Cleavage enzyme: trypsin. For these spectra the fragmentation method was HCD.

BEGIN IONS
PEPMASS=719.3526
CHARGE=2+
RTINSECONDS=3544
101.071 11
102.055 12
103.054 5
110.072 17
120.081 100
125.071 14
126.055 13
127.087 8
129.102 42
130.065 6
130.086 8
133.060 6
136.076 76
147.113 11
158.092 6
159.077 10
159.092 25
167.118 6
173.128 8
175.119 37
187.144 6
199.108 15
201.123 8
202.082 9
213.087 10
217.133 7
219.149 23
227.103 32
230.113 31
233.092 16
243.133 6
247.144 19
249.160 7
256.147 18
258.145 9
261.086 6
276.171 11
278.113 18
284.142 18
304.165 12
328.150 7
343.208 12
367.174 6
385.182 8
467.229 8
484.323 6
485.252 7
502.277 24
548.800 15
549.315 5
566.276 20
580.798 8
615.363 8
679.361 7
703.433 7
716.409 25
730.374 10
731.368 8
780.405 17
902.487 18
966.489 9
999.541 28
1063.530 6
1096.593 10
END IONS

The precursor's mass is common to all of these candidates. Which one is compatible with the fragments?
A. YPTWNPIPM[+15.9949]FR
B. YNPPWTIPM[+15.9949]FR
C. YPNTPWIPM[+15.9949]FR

Candidate B: YNPPWTIPM[+15.9949]FR.

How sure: 99%
Ions assigned: y1 +R (175.119), y4 +PM[+15.9949]F (566.276), y5 +I (679.361), y6 +T (780.405), y7 +W (966.489), y8 +P (1063.530), y9^2+ +P (580.798), b2 +YN (278.113), y1-17 (158.092), y4-64 (502.277), y5-64 (615.363), y6-64 (716.409), y7-64 (902.487), y8-64 (999.541), y9-64 (1096.593), y9-64^2+ (548.800), b2-17 (261.086), imm(F) (120.081), imm(Y) (136.076), imm(W) (159.092)